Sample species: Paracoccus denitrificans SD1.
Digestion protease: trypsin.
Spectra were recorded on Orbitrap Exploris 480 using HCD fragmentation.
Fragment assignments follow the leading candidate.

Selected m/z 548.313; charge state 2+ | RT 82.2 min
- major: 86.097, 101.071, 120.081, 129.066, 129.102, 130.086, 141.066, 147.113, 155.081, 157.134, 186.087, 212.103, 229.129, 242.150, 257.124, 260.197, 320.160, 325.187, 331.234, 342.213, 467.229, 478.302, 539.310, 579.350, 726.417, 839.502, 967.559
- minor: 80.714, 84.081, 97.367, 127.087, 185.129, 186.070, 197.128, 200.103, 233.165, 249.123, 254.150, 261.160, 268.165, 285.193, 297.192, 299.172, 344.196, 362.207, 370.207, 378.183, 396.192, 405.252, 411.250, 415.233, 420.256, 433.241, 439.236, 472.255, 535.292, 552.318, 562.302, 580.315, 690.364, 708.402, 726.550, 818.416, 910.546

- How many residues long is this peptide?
  Residue count: 11.

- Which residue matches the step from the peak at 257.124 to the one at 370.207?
  Delta = 113.083; match: leucine or isoleucine (L/I) (residue mass 113.084).

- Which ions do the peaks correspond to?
  147.113 → y1
260.197 → y2
331.234 → y3
478.302 → y4
579.350 → y5
726.417 → y6
839.502 → y7
420.256 → y7(2+)
910.546 → y8
967.559 → y9
129.066 → b2
186.087 → b3
257.124 → b4
370.207 → b5
129.102 → y1-18
130.086 → y1-17
708.402 → y6-18
411.250 → y7-18(2+)
818.416 → b9-18
101.071 → a2
229.129 → a4
342.213 → a5
539.310 → precursor-18(2+)
157.134 → internal-AL-28
185.129 → internal-AL
200.103 → internal-AGA
233.165 → internal-LF-28
242.150 → internal-GAL
249.123 → internal-FT
261.160 → internal-LF
320.160 → internal-TFA
344.196 → internal-LFT-18
362.207 → internal-LFT
378.183 → internal-FTF-18
396.192 → internal-FTF
433.241 → internal-ALFT
467.229 → internal-FTFA
84.081 → K-17 immonium
86.097 → L/I immonium
120.081 → F immonium

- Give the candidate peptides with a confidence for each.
  GAGALFTFAIK [99%]

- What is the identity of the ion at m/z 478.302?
  The peak at m/z 478.302 comes from y4, that is, the last 4 residues (FAIK), charge 1+.

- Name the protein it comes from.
  O-acetylhomoserine sulfhydrolase (Pden_1933, A1B3D2), residues 338 to 348.

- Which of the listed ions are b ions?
  b2, b3, b4 and b5.